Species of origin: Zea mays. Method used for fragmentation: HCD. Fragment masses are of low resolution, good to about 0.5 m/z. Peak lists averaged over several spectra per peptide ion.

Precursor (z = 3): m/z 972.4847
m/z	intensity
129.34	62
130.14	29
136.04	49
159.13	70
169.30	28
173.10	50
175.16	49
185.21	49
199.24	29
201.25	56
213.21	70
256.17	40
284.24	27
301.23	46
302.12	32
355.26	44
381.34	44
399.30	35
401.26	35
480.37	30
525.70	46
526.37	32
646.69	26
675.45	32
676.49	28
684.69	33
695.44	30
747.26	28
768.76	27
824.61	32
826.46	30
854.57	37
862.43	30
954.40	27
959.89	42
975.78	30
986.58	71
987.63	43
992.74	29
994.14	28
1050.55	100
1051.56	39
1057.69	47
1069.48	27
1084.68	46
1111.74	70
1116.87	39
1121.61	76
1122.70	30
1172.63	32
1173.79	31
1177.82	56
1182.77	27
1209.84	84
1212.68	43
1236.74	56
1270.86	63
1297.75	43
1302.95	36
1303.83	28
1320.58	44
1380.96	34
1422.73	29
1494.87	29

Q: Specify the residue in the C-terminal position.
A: R (arginine).

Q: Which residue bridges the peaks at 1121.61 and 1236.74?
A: Observed difference: 115.13. Matching residue: aspartate (D). Residue mass: 115.03.

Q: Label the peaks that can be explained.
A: 175.16: y1, 401.26: y3, 201.25: y3^2+, 695.44: y5, 824.61: y6, 1050.55: y8, 1121.61: y9, 1236.74: y10, 1422.73: y11, 768.76: y12^2+, 1116.87: y19^2+, 1209.84: y20^2+, 1302.95: y22^2+, 213.21: b2, 399.30: b4, 1212.68: b11, 1380.96: b13, 747.26: b14^2+, 381.34: b4-H2O, 480.37: b5-H2O, 646.69: b12-H2O^2+, 185.21: a2, 284.24: a3, 159.13: imm W, 1051.56: y8 isotope, 1122.70: y9 isotope

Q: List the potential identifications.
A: VLVSVWSIGRDPALWDAPEEFM[Oxidation]PER
Chance of being right: 99%

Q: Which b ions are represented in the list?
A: b2, b4, b11, b13 and b14.

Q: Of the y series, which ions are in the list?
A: y1, y3, y5, y6, y8, y9, y10, y11, y12, y19, y20 and y22.

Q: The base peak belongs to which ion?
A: The peak at m/z 1050.55 is y8: the last 8 residues (PEEFMPER), charge 1+.